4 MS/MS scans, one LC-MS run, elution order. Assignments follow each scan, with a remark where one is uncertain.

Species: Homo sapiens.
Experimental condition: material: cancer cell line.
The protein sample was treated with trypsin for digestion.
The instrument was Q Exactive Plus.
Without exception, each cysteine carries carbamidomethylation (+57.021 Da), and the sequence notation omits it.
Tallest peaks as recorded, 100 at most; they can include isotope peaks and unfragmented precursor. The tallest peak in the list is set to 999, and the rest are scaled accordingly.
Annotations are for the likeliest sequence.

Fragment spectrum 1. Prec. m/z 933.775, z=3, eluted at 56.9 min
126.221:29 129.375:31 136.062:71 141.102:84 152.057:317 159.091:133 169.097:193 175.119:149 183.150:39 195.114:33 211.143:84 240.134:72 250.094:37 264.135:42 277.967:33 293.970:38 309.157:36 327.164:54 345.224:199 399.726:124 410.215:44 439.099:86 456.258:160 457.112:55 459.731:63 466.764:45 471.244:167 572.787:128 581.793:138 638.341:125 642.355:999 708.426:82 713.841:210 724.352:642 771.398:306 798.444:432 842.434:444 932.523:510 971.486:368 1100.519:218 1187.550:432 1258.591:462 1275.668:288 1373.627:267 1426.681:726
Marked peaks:
m/z 141.102: internal-PA-CO
m/z 159.091: imm. W
m/z 169.097: internal-PA
m/z 175.119: y1
m/z 183.150: internal-LP-CO
m/z 195.114: internal-PP
m/z 211.143: internal-LP
m/z 240.134: internal-PAA
m/z 327.164: internal-PAAS
m/z 345.224: y3
m/z 456.258: y4-H2O
m/z 459.731: b8-H3PO4^2
m/z 471.244: b3
m/z 581.793: b10-H3PO4^2
m/z 638.341: b11-H3PO4^2
m/z 642.355: y6
m/z 713.841: y14^2
m/z 724.352: b6-H3PO4
m/z 771.398: y7
m/z 842.434: y8
m/z 971.486: y9
m/z 1100.519: y10
m/z 1187.550: y11
m/z 1258.591: y12
m/z 1275.668: b11-H3PO4
m/z 1373.627: b11
m/z 1426.681: y14
Possible identities:
  WQRPSS(ph)PPPFLPAASEEAEPAEGLR (0.75)
  WQRPS(ph)SPPPFLPAASEEAEPAEGLR (0.20)
Precursor neutral mass: 2798.303 Da

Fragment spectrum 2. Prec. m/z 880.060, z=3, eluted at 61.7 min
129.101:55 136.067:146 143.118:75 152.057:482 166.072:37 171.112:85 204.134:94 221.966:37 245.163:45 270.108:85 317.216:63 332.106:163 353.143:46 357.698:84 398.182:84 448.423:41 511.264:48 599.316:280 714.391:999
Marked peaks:
m/z 129.101: y1-H2O
m/z 143.118: a2
m/z 171.112: b2
m/z 204.134: y2
m/z 270.108: internal-PGD
m/z 317.216: y3
m/z 332.106: internal-SED
m/z 357.698: y6^2
m/z 398.182: internal-PWN
m/z 511.264: internal-LPWN
m/z 599.316: y11^2
m/z 714.391: y6
Possible identities:
  AVSEDVSNGSSGS(ph)PSPGDTLPWNLGK (0.20)
  AVSEDVSNGSSGSPS(ph)PGDTLPWNLGK (0.15)
  AVS(ph)EDVSNGSSGSPSPGDTLPWNLGK (0.05)
  AVSEDVS(ph)NGSSGSPSPGDTLPWNLGK (0.05)
Precursor neutral mass: 2637.158 Da

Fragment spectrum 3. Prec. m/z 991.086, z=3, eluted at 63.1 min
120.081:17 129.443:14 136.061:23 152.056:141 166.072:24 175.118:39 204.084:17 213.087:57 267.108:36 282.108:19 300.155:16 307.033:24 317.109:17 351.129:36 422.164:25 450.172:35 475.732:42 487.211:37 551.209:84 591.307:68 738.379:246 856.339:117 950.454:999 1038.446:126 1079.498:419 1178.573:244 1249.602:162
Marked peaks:
m/z 120.081: imm. F
m/z 175.118: y1
m/z 213.087: internal-PD
m/z 267.108: b2
m/z 300.155: internal-EAV
m/z 450.172: b4-H2O
m/z 475.732: y8^2
m/z 591.307: y5
m/z 738.379: y6
m/z 856.339: b7
m/z 950.454: y8
m/z 1038.446: b9-H2O
m/z 1079.498: y9
m/z 1178.573: y10
m/z 1249.602: y11
Possible identities:
  EHNSMWASLSS(ph)PDAEAVEPDFSSIER (0.55)
  EHNSMWAS(ph)LSSPDAEAVEPDFSSIER (0.20)
  EHNSMWASLS(ph)SPDAEAVEPDFSSIER (0.10)
Precursor neutral mass: 2970.236 Da

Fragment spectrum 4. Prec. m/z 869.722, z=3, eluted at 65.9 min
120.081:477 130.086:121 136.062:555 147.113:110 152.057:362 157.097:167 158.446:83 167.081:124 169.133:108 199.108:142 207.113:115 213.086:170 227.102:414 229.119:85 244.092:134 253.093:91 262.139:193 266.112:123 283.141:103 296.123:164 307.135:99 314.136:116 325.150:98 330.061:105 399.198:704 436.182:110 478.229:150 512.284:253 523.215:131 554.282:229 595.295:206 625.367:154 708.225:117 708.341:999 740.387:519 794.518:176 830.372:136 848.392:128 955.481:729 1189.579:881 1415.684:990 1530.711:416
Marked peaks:
m/z 120.081: imm. F
m/z 130.086: y1-NH3
m/z 147.113: y1
m/z 199.108: internal-PE-CO
m/z 213.086: internal-PD
m/z 227.102: internal-PE
m/z 229.119: internal-DL
m/z 244.092: internal-QD
m/z 253.093: internal-HD
m/z 262.139: y2
m/z 266.112: b3-H2O
m/z 296.123: internal-PES-H2O
m/z 314.136: internal-PES
m/z 399.198: y3
m/z 512.284: y4
m/z 554.282: internal-PDLID
m/z 595.295: y10^2
m/z 625.367: y5
m/z 708.341: y12^2
m/z 740.387: y6
m/z 955.481: y8
m/z 1189.579: y10
m/z 1415.684: y12
m/z 1530.711: y13
Possible identities:
  EGPSTS(ph)PDLIDPESFSQDILHDK (0.65)
  EGPS(ph)TSPDLIDPESFSQDILHDK (0.15)
  EGPST(ph)SPDLIDPESFSQDILHDK (0.10)
Precursor neutral mass: 2606.144 Da